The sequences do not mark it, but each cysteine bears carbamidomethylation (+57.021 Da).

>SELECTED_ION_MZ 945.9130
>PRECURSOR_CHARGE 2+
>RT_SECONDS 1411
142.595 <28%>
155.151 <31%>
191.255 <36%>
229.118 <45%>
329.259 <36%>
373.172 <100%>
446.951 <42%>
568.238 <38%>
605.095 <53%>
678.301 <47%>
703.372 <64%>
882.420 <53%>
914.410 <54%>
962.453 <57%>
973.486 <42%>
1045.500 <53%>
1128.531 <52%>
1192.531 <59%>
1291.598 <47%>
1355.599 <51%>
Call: SGVEVYM[+15.9949]M[+15.9949]SGDKEEAAR
Confidence: about even
Runners-up: -
Observed mass: 1889.811 Da
Peak annotations: {"y(6)": 703.37, "y(9)": 962.45, "b(4)": 373.17, "y(11)-CH4SO": 1192.53}

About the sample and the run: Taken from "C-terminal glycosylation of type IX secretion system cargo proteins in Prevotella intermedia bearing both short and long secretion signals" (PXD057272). The analysed material came from Prevotella intermedia ATCC 25611 = DSM 20706. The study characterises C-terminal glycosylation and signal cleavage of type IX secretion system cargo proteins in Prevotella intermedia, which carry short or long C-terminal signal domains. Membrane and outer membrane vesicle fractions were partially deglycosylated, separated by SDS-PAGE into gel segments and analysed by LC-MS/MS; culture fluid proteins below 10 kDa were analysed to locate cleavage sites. Protein cleavage by trypsin. The measurements were made on Orbitrap Fusion Lumos.